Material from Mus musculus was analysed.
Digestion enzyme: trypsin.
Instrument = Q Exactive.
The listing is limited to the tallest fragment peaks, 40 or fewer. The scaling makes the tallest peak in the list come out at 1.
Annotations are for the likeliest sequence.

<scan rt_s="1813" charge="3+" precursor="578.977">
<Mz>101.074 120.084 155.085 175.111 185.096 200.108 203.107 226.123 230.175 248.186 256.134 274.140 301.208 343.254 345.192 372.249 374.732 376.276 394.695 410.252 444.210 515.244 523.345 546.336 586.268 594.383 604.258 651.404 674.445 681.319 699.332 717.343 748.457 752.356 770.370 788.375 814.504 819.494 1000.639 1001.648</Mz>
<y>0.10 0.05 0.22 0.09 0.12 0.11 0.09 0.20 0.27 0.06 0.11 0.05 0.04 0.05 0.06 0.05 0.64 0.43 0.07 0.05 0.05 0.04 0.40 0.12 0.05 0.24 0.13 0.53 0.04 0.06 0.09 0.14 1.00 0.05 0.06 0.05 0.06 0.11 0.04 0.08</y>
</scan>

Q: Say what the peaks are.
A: y1 +K(tmt) (376.276), y2 +F (523.345), y3 +A (594.383), y4 +G (651.404), y5 +P (748.457), y5^2 (374.732), y6 +A (819.494), y6^2 (410.252), b3 +TTA (274.140), b7 (604.258), b8 +L (717.343), b9 +A (788.375), b8-H2O (699.332), b9-H2O (770.370)

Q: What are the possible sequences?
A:
- TTAASGDLAQAPGAFK(tmt), 0.99

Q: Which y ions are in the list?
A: y1, y2, y3, y4, y5 and y6.